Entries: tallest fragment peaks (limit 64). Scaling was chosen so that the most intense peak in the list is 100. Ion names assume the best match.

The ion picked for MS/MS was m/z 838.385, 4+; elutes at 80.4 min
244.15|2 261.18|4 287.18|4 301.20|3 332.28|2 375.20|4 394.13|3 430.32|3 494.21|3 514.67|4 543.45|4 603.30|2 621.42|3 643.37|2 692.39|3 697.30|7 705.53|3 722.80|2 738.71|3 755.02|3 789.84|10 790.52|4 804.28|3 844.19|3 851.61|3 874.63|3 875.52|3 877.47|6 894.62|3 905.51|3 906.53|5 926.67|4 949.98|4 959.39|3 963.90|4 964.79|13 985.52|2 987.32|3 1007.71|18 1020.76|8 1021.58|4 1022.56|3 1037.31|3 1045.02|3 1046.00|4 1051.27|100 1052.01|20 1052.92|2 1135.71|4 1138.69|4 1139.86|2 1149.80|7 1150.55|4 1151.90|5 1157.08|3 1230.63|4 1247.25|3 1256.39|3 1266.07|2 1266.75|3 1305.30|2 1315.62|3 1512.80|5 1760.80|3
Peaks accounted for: y4 (430.32), y5 +L (543.45), y7 +FV (789.84), y9 +GC[Propionamide] (1020.76), y10 +E (1149.80), y16(2+) (905.51), y27(3+) (1051.27), b3 +TVM (332.28), b10 (1138.69), b14(2+) (851.61), b6-NH3 (705.53), b8-H2O (874.63), y9 M+1 (1021.58), b10 M+1 (1139.86)
Putative peptide: TVMENFVAFVDKC[Carbamidomethyl]C[Carbamidomethyl]AADDKEGC[Propionamide]FVLEGPK - 0.70

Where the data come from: Sampled organism(s): Ovis aries. Recorded for this sample: strain: Ile-de-France; material: granulosa cells from preovulatory follicles; fraction: gel band 2. Digestion of the proteins employed trypsin. The instrument was LTQ Orbitrap Velos. Expect fragment mass errors of up to 0.5 m/z.